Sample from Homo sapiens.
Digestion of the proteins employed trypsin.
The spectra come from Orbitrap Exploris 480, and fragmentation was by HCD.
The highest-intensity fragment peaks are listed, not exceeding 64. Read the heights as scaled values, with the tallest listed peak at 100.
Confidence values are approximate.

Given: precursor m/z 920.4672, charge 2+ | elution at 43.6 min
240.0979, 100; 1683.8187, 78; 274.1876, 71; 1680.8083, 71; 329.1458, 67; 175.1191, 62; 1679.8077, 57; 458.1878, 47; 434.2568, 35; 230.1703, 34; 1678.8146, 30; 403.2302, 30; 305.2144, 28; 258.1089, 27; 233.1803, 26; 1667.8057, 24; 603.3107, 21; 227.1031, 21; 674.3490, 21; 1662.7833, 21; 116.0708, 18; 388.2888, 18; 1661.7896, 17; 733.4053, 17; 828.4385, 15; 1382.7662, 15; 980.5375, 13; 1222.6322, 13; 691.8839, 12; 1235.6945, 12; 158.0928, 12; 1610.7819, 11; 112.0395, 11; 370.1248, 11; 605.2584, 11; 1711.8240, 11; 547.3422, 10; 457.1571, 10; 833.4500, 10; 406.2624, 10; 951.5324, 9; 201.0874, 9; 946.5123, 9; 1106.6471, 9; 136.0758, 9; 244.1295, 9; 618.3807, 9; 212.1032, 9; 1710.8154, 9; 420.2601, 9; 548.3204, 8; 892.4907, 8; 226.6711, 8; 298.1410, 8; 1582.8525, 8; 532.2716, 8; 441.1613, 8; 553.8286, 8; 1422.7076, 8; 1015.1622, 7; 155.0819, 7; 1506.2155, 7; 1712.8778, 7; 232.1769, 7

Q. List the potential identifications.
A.
  [Acetyl]-SQAEFEK[TMTpro]AAEEVR (0.99)

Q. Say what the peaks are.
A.
mz,ion
158.0928,y1-NH3+
175.1191,y1+
201.0874,int(AE)
240.0979,b2-H2O+
258.1089,b2+
274.1876,y2+
305.2144,intact tag
329.1458,b3+
403.2302,y3+
441.1613,b4-NH3+
458.1878,b4+
532.2716,y4+
553.8286,y7++
603.3107,y5+
605.2584,b5+
674.3490,y6+
691.8839,y9++
1106.6471,y7+
1235.6945,y8+
1382.7662,y9+
1582.8525,y11+

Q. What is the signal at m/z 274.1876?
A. The signal at m/z 274.1876 corresponds to y2+, namely the last 2 residues (VR), charge 1+.

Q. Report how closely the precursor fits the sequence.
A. Error in ppm: -7.4 (calculated m/z 920.4740).

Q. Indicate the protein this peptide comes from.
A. Acyl-CoA-binding protein (DBI, P07108), residues 2 to 14.